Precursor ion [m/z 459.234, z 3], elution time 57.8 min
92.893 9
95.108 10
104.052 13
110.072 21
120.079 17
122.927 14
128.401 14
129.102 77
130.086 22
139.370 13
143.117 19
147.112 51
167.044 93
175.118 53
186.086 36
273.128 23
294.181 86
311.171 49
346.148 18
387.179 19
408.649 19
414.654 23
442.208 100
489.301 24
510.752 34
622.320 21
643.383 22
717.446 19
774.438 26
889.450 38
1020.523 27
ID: ANAVMDGEVDVKK
Match confidence: 0.99
PTMs: none; Calculated mass: 1374.6813 Da; Explained intensity: 32%; Backbone bonds with an ion: 6 of 12
What each peak is: {"104.052": "imm M", "129.102": "y1-H2O", "130.086": "y1-NH3", "147.112": "y1", "186.086": "b2", "489.301": "y4", "510.752": "y9^2", "774.438": "y7", "889.450": "y8"}

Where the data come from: Experimental condition: organism: Saccharomyces cerevisiae. Cleavage enzyme: trypsin. Acquired with HCD fragmentation.